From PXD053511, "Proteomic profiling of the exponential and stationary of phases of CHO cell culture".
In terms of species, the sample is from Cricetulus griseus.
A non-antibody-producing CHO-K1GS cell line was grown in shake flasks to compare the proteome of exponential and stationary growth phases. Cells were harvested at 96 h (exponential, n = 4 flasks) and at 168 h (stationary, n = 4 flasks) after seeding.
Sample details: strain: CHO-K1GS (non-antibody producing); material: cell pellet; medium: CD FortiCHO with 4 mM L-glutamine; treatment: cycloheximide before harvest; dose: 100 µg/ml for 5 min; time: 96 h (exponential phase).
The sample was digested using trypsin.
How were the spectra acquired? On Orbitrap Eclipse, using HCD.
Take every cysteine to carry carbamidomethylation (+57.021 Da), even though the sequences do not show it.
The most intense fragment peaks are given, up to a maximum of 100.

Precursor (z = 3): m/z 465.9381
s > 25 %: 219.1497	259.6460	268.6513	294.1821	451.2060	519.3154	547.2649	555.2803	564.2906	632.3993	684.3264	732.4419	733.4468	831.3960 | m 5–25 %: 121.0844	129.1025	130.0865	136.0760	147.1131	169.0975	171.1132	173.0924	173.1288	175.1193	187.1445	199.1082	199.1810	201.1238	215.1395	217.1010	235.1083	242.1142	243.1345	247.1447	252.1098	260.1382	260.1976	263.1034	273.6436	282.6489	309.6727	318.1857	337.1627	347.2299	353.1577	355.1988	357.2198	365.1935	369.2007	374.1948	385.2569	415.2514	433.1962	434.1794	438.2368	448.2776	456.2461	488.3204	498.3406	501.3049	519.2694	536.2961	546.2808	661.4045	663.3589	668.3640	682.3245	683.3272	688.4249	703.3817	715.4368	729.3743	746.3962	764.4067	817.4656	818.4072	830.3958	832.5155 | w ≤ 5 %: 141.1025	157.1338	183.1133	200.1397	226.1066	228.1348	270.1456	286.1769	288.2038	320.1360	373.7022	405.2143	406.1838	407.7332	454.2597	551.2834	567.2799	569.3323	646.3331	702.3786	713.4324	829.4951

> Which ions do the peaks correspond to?
147.1131 [y1], 260.1976 [y2], 347.2299 [y3], 448.2776 [y4], 519.3154 [y5], 632.3993 [y6], 733.4468 [y7], 832.5155 [y8], 337.1627 [b3], 451.2060 [b4], 226.1066 [b4²⁺], 564.2906 [b5], 282.6489 [b5²⁺], 663.3589 [b6], 764.4067 [b7], 129.1025 [y1-H2O], 130.0865 [y1-NH3], 501.3049 [y5-H2O], 715.4368 [y7-H2O], 320.1360 [b3-NH3], 433.1962 [b4-H2O], 434.1794 [b4-NH3], 217.1010 [b4-H2O²⁺], 546.2808 [b5-H2O], 547.2649 [b5-NH3], 273.6436 [b5-H2O²⁺], 646.3331 [b6-NH3], 746.3962 [b7-H2O], 373.7022 [b7-H2O²⁺], 374.1948 [b7-NH3²⁺], 536.2961 [a5], 173.0924 [internal AT], 173.1288 [internal VT-CO], 183.1133 [internal VT-H2O], 187.1445 [internal TL-CO], 200.1397 [internal NI-CO], 201.1238 [internal VT], 215.1395 [internal TL], 228.1348 [internal NI], 252.1098 [internal HN], 286.1769 [internal TLA], 365.1935 [internal HNI]

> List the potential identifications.
QAHNIVTLATSIK
Conf.: very strong
Probable second peptide in the scan: TPAYIPIR [z=2] - 175.1193 [y1], 199.1082 [b2], 270.1456 [b3], 288.2038 [y2], 385.2569 [y3], 498.3406 [y4], 661.4045 [y5], 732.4419 [y6], 829.4951 [y7]